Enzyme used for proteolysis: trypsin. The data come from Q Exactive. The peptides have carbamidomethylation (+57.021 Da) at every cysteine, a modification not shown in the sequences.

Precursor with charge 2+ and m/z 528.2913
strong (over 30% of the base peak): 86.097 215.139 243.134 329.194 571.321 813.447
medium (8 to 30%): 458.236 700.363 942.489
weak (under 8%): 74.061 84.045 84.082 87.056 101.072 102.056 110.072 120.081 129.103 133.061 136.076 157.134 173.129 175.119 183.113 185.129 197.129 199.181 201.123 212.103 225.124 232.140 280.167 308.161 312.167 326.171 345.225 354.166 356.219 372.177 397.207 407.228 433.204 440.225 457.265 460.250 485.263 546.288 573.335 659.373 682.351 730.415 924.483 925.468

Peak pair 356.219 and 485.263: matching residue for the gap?
Difference 129.044, in line with glutamate (E) (residue mass 129.043).

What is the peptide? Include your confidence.
IELEIEPGR - 99%

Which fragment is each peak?
m/z 86.097: immonium L/I
m/z 243.134: b2
m/z 215.139: a2
m/z 813.447: y7
m/z 571.321: y5
m/z 329.194: y3
m/z 700.363: y6
m/z 458.236: y4
m/z 942.489: y8
m/z 175.119: y1
m/z 356.219: b3
m/z 312.167: y3-NH3
m/z 102.056: immonium E
m/z 485.263: b4
m/z 372.177: internal ELE
m/z 682.351: y6-H2O
m/z 924.483: y8-H2O
m/z 225.124: b2-H2O
m/z 397.207: internal IEPG
m/z 440.225: y4-H2O
m/z 354.166: internal ELE-H2O
m/z 84.045: immonium E-H2O
m/z 232.140: y2
m/z 925.468: y8-NH3
m/z 407.228: y7^2+
m/z 457.265: a4